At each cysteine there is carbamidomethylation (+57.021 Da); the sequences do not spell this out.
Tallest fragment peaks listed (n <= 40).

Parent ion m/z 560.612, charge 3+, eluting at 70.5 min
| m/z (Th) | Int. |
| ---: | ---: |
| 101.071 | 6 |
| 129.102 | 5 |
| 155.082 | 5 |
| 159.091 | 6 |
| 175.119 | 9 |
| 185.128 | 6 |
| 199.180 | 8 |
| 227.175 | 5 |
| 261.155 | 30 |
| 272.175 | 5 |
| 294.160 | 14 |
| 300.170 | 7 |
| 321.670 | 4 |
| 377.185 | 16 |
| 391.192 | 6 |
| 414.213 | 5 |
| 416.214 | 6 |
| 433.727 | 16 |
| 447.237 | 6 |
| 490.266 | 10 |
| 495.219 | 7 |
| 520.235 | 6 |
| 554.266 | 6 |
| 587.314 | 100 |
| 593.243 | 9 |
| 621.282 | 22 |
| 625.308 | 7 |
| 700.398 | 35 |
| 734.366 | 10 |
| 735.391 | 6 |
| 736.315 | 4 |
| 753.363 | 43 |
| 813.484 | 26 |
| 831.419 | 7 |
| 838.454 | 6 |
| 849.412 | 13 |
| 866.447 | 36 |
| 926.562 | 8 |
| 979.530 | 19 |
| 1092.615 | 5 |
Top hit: IDHEPSLGPLTDETR - probable, 90%
Elemental formula: C71H114N20O27
Theoretical neutral mass: 1678.8162 Da
Backbone bonds with an ion: 6 of 14
Precursor neutral mass: 1678.814 Da
Residues the ladder does not order: I1-E4, P5-G8, D12-T14
Fragment matches: 753.363 [b14²⁺], 621.282 [y5], 849.412 [b8], 734.366 [y6], 175.119 [y1], 831.419 [y7], 495.219 [b4], 520.235 [y4], 416.214 [y7²⁺]
Further peaks fit a co-eluting peptide: QRPGDAQIIIPVSER, charge 3, m/z 560.31; its peaks: 391.192 [y3], 554.266 [b5], 587.314 [y5], 625.308 [b6], 700.398 [y6], 813.484 [y7], 866.447 [b8], 926.562 [y8], 979.530 [b9], 1092.615 [b10]

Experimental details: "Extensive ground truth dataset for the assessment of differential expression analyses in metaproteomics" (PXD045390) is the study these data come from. Peptides were produced with trypsin as the protease. Run on Orbitrap Exploris 480, fragmented with HCD.